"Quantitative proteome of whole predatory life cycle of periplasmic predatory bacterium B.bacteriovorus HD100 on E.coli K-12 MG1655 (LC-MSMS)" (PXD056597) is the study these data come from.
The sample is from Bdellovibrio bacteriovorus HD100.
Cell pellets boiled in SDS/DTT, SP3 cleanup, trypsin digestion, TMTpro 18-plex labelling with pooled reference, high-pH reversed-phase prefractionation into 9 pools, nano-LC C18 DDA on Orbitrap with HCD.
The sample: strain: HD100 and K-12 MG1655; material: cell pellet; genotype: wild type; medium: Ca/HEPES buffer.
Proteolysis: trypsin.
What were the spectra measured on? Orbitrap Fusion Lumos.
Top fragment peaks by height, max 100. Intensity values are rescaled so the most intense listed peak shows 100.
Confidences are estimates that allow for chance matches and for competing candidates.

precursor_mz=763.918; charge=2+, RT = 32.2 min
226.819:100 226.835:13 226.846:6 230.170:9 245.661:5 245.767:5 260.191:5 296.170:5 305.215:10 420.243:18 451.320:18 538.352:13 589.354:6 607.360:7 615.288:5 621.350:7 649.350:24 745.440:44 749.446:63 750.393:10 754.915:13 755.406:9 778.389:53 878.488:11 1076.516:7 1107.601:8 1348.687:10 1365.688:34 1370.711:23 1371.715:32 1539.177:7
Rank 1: (tmtpro)-DTQEPNSK(tmtpro)
Confidence in the match: 99%
Other possibilities: none found
Modified residues: a TMTpro tag on the N-terminus and a TMTpro tag on K8 | Share of listed intensity explained: 45% | Bonds covered: 5 of 7 | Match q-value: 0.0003 | From protein: Methyltransferase (Bd1206, Q6MNN8) | Position in protein: 117-124 | Taxon: Bdellovibrio bacteriovorus
Assignments:
- intact tag, 305.215
- b1, 420.243
- y1, 451.320
- y2, 538.352
- a3, 621.350
- b3, 649.350
- y4, 749.446
- a4, 750.393
- p-H2O^2, 754.915
- p-NH3^2, 755.406
- b4, 778.389
- y5, 878.488
- b7, 1076.516
- y7, 1107.601